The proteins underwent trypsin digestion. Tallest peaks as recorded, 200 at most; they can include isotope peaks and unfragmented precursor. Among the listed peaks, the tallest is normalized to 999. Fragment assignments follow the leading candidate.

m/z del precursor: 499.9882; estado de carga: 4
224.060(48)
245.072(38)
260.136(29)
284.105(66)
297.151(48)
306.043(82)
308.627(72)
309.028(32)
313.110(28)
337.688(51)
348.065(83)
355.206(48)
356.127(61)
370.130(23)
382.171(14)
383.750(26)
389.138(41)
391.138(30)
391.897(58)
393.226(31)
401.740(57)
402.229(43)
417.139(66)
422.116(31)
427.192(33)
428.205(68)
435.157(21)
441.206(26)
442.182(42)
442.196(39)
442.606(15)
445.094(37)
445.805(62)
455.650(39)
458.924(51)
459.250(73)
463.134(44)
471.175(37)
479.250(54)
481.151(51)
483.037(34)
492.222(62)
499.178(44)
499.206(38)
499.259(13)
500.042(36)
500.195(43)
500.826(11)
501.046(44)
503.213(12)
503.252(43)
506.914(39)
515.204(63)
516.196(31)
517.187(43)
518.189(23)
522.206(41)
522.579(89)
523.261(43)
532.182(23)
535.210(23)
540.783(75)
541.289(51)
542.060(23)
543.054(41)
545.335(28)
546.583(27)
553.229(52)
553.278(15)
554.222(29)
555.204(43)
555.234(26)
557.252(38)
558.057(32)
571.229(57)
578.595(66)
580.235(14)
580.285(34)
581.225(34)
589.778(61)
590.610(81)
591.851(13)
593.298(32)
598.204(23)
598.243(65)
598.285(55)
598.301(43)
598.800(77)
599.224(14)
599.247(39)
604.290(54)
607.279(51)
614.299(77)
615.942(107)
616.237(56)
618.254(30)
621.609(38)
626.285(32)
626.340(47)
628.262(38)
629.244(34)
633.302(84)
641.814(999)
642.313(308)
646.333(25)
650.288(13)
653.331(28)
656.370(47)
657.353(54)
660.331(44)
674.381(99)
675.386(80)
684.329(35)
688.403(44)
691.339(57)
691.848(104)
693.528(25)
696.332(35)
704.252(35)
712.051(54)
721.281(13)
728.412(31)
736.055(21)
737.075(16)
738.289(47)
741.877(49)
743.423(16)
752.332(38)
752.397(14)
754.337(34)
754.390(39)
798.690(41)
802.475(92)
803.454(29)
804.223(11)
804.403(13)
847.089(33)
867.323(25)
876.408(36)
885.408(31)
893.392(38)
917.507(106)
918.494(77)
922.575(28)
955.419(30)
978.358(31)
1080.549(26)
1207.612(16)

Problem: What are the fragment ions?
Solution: 545.335 (y(4)); 674.381 (y(5) +E); 337.688 (y(5) 2+); 802.475 (y(6) +K); 401.740 (y(6) 2+); 917.507 (y(7) +D); 459.250 (y(7) 2+); 1080.549 (y(8) +Y); 540.783 (y(8) 2+); 598.301 (y(9) 2+ +D); 641.814 (y(10) 2+ +S); 428.205 (y(10) 3+); 691.339 (y(11) 2+ +V); 741.877 (y(12) 2+ +T); 633.302 (y(16) 3+); 515.204 (b(5)); 656.370 (y(5)-H2O); 657.353 (y(5)-NH3); 393.226 (y(6)-NH3 2+); 589.778 (y(9)-NH3 2+); 876.408 (y(15)-NH3 2+); 598.243 (b(6)-H2O); 599.224 (b(6)-NH3); 481.151 (internal SDYD); 541.289 (y(8) 2+ isotope); 642.313 (y(10) 2+ isotope); 675.386 (y(5) isotope)

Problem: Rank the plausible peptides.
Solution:
1) VEDGNTVSDYDKEEIKR (confident, 99%)

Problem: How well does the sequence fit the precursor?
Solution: The m/z should be 499.9919 in theory, so the error is -7.4 ppm.

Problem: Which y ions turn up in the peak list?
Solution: y4, y5, y6, y7, y8, y9, y10, y11, y12 and y16.

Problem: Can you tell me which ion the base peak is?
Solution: Ion y(10) 2+ is the peak at m/z 641.814: the last 10 residues (SDYDKEEIKR), charge 2+.

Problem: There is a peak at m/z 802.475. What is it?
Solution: What appears at m/z 802.475 is y(6), namely the last 6 residues (KEEIKR), charge 1+.